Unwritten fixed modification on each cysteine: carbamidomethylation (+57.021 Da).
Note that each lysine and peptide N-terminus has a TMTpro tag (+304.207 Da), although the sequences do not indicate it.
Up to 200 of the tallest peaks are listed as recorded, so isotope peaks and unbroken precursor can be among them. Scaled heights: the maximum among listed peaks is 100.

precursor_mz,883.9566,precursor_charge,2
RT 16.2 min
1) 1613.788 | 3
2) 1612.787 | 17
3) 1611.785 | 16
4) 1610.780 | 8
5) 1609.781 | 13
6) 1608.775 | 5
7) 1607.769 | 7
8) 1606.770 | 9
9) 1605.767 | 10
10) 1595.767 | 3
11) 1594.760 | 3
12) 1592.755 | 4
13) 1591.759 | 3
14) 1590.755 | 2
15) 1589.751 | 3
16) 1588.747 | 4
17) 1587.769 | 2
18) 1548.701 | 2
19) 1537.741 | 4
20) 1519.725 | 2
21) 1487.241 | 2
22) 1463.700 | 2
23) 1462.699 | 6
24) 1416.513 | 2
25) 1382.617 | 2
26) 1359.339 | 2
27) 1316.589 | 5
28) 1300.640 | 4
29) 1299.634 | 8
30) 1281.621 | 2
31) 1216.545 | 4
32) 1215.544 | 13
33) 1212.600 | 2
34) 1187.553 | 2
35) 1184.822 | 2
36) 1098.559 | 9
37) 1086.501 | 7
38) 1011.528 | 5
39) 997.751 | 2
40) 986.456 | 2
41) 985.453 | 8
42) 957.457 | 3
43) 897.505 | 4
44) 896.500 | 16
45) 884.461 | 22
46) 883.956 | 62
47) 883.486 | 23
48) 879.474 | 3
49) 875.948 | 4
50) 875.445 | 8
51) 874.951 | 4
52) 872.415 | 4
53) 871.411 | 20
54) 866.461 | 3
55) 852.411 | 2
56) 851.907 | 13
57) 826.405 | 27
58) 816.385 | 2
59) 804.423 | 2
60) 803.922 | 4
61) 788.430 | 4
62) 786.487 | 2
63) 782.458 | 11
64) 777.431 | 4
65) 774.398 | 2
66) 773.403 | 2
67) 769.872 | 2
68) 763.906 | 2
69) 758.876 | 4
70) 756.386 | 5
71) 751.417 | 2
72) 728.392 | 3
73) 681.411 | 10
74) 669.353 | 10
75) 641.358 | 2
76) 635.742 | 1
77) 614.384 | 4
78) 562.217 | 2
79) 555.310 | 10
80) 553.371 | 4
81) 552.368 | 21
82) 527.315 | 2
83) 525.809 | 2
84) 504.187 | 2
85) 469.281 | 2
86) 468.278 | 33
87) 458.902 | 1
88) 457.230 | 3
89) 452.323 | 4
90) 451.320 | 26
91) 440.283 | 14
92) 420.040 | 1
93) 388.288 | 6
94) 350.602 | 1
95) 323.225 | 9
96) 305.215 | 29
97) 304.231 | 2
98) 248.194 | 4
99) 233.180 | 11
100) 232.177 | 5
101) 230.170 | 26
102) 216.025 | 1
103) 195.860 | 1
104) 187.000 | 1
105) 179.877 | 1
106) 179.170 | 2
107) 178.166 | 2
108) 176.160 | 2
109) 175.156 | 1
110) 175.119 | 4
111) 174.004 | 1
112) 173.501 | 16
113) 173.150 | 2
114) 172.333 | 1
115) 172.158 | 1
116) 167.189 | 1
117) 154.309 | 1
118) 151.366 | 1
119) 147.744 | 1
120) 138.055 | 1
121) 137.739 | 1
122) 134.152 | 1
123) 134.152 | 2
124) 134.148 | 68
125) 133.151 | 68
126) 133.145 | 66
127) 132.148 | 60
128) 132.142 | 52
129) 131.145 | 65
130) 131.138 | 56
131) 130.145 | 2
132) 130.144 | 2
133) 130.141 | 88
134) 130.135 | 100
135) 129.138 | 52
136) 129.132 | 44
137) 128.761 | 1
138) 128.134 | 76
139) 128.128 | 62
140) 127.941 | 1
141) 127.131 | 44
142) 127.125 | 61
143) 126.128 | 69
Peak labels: 451.320 -> y1 +K; 552.368 -> y2 +T; 681.411 -> y3 +E; 782.458 -> y4 +T; 896.500 -> y5 +N; 1011.528 -> y6 +D; 1098.559 -> y7 +S; 1212.600 -> y8 +N; 1299.634 -> y9 +S; 468.278 -> b1 +Y; 555.310 -> b2 +S; 669.353 -> b3 +N; 756.386 -> b4 +S; 871.411 -> b5 +D; 985.453 -> b6 +N; 1086.501 -> b7 +T; 1215.544 -> b8 +E; 1316.589 -> b9 +T; 879.474 -> y5-NH3; 1281.621 -> y9-H2O; 440.283 -> a1; 527.315 -> a2; 641.358 -> a3; 728.392 -> a4; 957.457 -> a6; 1187.553 -> a8; 874.951 -> prec-H2O 2+; 875.445 -> prec-NH3 2+; 883.956 -> prec 2+; 305.215 -> tag ion; 126.128 -> reporter; 127.125 -> reporter; 127.131 -> reporter; 128.128 -> reporter; 128.134 -> reporter; 129.132 -> reporter; 129.138 -> reporter; 130.135 -> reporter; 130.141 -> reporter; 130.144 -> reporter; 130.145 -> reporter; 131.138 -> reporter; 131.145 -> reporter; 132.142 -> reporter; 132.148 -> reporter; 133.145 -> reporter; 133.151 -> reporter; 134.148 -> reporter; 134.152 -> reporter; 134.152 -> reporter; 452.323 -> y1 M+1; 469.281 -> b1 M+1; 553.371 -> y2 M+1; 872.415 -> b5 M+1; 875.948 -> prec-NH3 2+ M+1; 884.461 -> prec 2+ M+1; 897.505 -> y5 M+1; 986.456 -> b6 M+1; 1216.545 -> b8 M+1; 1300.640 -> y9 M+1
Possible peptides:
1. YSNSDNTETK 99%
Modified residues: only the fixed ones
Molecular formula: C62[13C]14H121N15[15N]4O28
Calculated monoisotopic mass: 1765.8980 Da
Intensity explained: 80%
Backbone bonds with an ion: 9 of 9
From protein: G protein-coupled receptor 158 (Gpr158, A0A0A0MY13)
Observed mass: 1765.899 Da
Order not fixed by the main ion series: none

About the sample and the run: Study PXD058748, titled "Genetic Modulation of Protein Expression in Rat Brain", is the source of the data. The origin of the sample is Rattus norvegicus. Sample details: material: whole brain. Proteins were cut into peptides with trypsin. Data were collected with HCD fragmentation on Orbitrap Fusion.